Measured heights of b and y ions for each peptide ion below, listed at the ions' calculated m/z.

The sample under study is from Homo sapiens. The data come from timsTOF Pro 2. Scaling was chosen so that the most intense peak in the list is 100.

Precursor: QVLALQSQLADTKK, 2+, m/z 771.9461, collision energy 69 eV
1) 228.134  48 b(2)
2) 341.218  26 b(3)
3) 412.255  100 b(4)
4) 525.340  32 b(5)
5) 562.320  51 y(5)
6) 675.404  34 y(6)
7) 803.462  40 y(7)
8) 890.494  43 y(8)
9) 1018.553  36 y(9)
10) 1131.637  23 y(10)
11) 1202.674  21 y(11)
12) 1315.758  15 y(12)

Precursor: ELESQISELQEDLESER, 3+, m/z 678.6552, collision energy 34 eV
1) 175.119  100 y(1)
2) 391.194  79 y(3)
3) 503.228  49 y(8)²⁺
4) 520.236  55 y(4)
5) 633.320  65 y(5)
6) 748.347  63 y(6)
7) 1005.448  65 y(8)
8) 1334.607  42 y(11)

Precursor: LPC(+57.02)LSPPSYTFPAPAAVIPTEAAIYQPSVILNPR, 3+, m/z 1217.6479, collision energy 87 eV
1) 499.299  100 y(4)
2) 895.536  35 y(8)
3) 1186.658  74 y(10)
4) 1299.742  79 y(11)
5) 1431.698  16 b(13)
6) 1768.959  13 y(16)

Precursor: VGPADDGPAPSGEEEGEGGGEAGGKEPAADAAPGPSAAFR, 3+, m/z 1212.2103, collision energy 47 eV
1) 175.119  38 y(1)
2) 322.187  6 y(2)
3) 325.187  49 b(4)
4) 393.224  32 y(3)
5) 440.214  46 b(5)
6) 464.262  48 y(4)
7) 555.241  38 b(6)
8) 612.262  6 b(7)
9) 648.346  27 y(6)
10) 649.828  56 y(14)²⁺
11) 705.368  72 y(7)
12) 709.315  6 b(8)
13) 778.397  37 y(16)²⁺
14) 780.352  28 b(9)
15) 802.421  100 y(8)
16) 806.908  32 y(17)²⁺
17) 835.418  29 y(18)²⁺
18) 870.937  52 y(19)²⁺
19) 873.458  35 y(9)
20) 877.405  25 b(10)
21) 935.458  49 y(20)²⁺
22) 944.495  49 y(10)
23) 964.437  6 b(11)
24) 992.480  34 y(22)²⁺
25) 1020.990  44 y(23)²⁺
26) 1021.458  13 b(12)
27) 1059.522  26 y(11)
28) 1085.512  34 y(24)²⁺
29) 1114.022  26 y(25)²⁺
30) 1130.559  22 y(12)
31) 1150.501  16 b(13)
32) 1168.991  39 b(26)²⁺
33) 1178.544  32 y(26)²⁺
34) 1201.596  38 y(13)
35) 1243.065  34 y(27)²⁺
36) 1279.544  26 b(14)
37) 1298.649  43 y(14)
38) 1336.097  18 y(29)²⁺
39) 1379.613  38 y(30)²⁺
40) 1408.586  12 b(15)
41) 1427.691  45 y(15)
42) 1428.139  48 y(31)²⁺
43) 1512.184  27 y(33)²⁺
44) 1540.695  99 y(34)²⁺
45) 1542.669  29 b(35)²⁺
46) 1555.786  6 y(16)
47) 1598.208  32 y(35)²⁺
48) 1612.808  6 y(17)
49) 1651.672  6 b(18)
50) 1655.722  31 y(36)²⁺
51) 1657.222  30 b(38)²⁺
52) 1669.829  19 y(18)
53) 1708.693  34 b(19)
54) 1740.866  18 y(19)
55) 1765.715  22 b(20)
56) 1869.909  19 y(20)
57) 1965.794  12 b(22)